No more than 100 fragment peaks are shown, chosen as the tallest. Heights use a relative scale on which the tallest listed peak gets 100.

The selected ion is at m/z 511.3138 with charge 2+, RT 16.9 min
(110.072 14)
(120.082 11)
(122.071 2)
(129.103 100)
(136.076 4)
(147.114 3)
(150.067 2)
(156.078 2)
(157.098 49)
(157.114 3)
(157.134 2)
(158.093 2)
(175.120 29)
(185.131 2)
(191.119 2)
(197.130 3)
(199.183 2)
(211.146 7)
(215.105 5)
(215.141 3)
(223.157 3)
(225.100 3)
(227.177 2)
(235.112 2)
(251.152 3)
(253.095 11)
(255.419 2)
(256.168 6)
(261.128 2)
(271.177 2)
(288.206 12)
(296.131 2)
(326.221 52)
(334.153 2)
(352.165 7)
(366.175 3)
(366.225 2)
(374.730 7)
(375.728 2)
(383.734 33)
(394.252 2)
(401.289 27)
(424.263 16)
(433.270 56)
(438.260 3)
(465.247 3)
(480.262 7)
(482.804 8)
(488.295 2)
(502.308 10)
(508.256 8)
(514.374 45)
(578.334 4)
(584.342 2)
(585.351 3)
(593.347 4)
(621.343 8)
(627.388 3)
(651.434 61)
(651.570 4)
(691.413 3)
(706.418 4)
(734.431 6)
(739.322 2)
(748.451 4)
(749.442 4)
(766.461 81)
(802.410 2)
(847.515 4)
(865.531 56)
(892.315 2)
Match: GVVDHLLLR 0.99
PTMs: none
Calculated monoisotopic mass: 1020.6080 Da
Precursor mass error: +4.9 ppm
Bond coverage: 8 of 8
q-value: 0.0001
Precursor neutral mass: 1020.613 Da
Annotation: 110.07 = Imm-H, 129.10 = a2, 157.10 = b2, 158.09 = y1-NH3, 175.12 = y1, 199.18 = int LL-CO, 215.11 = int VD, 223.16 = int HL-CO, 225.10 = int DH-CO, 227.18 = int LL, 251.15 = int HL, 253.10 = int DH, 256.17 = b3, 271.18 = y2-NH3, 288.21 = y2, 326.22 = y5^2, 352.17 = int VDH, 374.73 = y6-H2O^2, 383.73 = y6^2, 401.29 = y3, 424.26 = b8^2, 433.27 = y7^2, 465.25 = int VDHL, 480.26 = a5, 482.80 = y8^2, 502.31 = precursor-H2O^2, 508.26 = b5, 514.37 = y4, 593.35 = a6, 621.34 = b6, 651.43 = y5, 734.43 = b7, 748.45 = y6-H2O, 749.44 = y6-NH3, 766.46 = y6, 847.52 = b8, 865.53 = y7

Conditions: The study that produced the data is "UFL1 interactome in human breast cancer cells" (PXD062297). The sample was obtained from Homo sapiens. Conditions of this sample: strain: MDA-MB-231; material: cells; genotype: stable expression of Flag-UFL1; treatment: MG132; anti-Flag pull-down of Flag-UFL1; time: 6 h MG132; extract: anti-Flag immunoprecipitate, in-gel tryptic digest. The proteins underwent trypsin digestion. Mass spectrometer Q Exactive, fragmentation HCD.